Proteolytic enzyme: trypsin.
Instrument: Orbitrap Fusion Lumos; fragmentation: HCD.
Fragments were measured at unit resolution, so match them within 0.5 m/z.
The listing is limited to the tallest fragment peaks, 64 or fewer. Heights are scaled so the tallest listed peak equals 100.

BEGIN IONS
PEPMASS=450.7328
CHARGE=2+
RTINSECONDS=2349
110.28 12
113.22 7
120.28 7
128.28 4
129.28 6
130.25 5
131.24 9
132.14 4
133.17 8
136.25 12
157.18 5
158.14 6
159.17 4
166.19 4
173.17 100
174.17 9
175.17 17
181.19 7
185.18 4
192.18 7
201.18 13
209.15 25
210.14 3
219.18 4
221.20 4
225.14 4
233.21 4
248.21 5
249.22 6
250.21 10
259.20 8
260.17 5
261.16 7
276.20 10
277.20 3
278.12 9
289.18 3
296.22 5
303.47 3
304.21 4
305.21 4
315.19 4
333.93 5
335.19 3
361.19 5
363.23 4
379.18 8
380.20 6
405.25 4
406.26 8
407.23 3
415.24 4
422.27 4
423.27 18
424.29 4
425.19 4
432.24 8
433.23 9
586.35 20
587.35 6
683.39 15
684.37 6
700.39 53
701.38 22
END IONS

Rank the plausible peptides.
SLNYFTR
Chance of being right: 99%
Also possible: none

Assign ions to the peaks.
175.17 y_1, 276.20 y_2, 423.27 y_3, 586.35 y_4, 700.39 y_5, 201.18 b_2, 315.19 b_3, 157.18 y_1-H2O, 158.14 y_1-NH3, 259.20 y_2-NH3, 405.25 y_3-H2O, 406.26 y_3-NH3, 683.39 y_5-NH3, 173.17 a_2, 136.25 immonium Y, 424.29 y_3+i, 587.35 y_4+i, 684.37 y_5-NH3+i, 701.38 y_5+i

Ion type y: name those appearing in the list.
y1, y2, y3, y4 and y5.

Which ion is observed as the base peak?
For m/z 173.17, the assignment is a_2: the first 2 residues (SL), charge 1+, minus CO.

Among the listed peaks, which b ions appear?
b2 and b3.